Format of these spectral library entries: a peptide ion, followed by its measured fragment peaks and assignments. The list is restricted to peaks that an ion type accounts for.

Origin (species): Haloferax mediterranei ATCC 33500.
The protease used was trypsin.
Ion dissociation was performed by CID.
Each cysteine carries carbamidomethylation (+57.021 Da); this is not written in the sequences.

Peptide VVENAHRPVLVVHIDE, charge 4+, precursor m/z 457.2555
- 70.064 (43) imm. P;
- 72.080 (1000) imm. V;
- 84.043 (67) imm. E-H2O;
- 86.096 (920) imm. L/I;
- 110.071 (263) imm. H;
- 130.049 (55) y1-H2O;
- 148.058 (63) y1;
- 171.148 (410) a2;
- 199.143 (74) b2;
- 263.088 (50) y2;
- 452.235 (30) b8++;
- 452.996 (56) precursor-NH3++++;
- 501.778 (40) b9++;
- 543.293 (78) y14+++;
- 558.315 (60) b10++;
- 576.311 (212) y15+++;
- 612.291 (38) y5;
- 657.380 (44) b12++;
- 711.372 (43) y6;
- 749.907 (45) y13++
Estimated confidence: confident, 99%

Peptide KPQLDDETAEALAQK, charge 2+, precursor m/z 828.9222
- 84.081 (520) imm. K-NH3;
- 86.096 (497) imm. L/I;
- 101.070 (274) imm. Q;
- 129.101 (625) y1-H2O;
- 147.111 (834) y1;
- 226.155 (409) b2;
- 258.148 (668) y2-NH3;
- 275.172 (264) y2;
- 336.198 (199) b3-H2O;
- 346.207 (860) y3;
- 530.328 (216) y5;
- 656.325 (347) b12++;
- 697.341 (421) b6;
- 764.880 (180) y14++;
- 819.913 (292) precursor-H2O++;
- 820.413 (1000) precursor-NH3++;
- 998.488 (238) b9;
- 1127.513 (460) b10;
- 1198.544 (220) b11;
- 1382.679 (313) b13
Estimated confidence: confident, 99%

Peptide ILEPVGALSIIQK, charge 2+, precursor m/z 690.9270
- 70.066 (78) imm. P;
- 86.097 (550) imm. L/I;
- 129.101 (186) y1-H2O;
- 157.095 (79) int VG;
- 197.127 (102) int PV;
- 199.179 (560) a2;
- 227.175 (1000) b2;
- 275.168 (165) y2;
- 328.218 (99) a3;
- 356.218 (569) b3;
- 464.794 (80) y9++;
- 501.330 (73) y4;
- 513.320 (605) y10++;
- 577.845 (278) y11++;
- 588.369 (226) y5;
- 701.457 (131) y6;
- 811.491 (103) y8-H2O;
- 829.513 (306) y8;
- 928.580 (155) y9;
- 1025.631 (849) y10;
- 1154.667 (173) y11
Estimated confidence: confident, 99%

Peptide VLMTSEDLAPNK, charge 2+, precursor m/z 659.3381
- 72.080 (264) imm. V;
- 86.096 (1000) imm. L/I;
- 104.052 (350) imm. M;
- 147.114 (173) y1;
- 185.165 (778) a2;
- 213.160 (858) b2;
- 261.154 (144) y2;
- 341.176 (153) y3-NH3;
- 344.195 (128) b3;
- 358.208 (484) y3;
- 429.243 (346) y4;
- 544.758 (242) y10-NH3++;
- 650.333 (118) precursor-H2O++;
- 650.815 (183) precursor-NH3++;
- 657.357 (156) y6;
- 786.399 (135) y7;
- 974.477 (612) y9;
- 1087.507 (108) y10-H2O;
- 1105.514 (725) y10
Estimated confidence: confident, 99%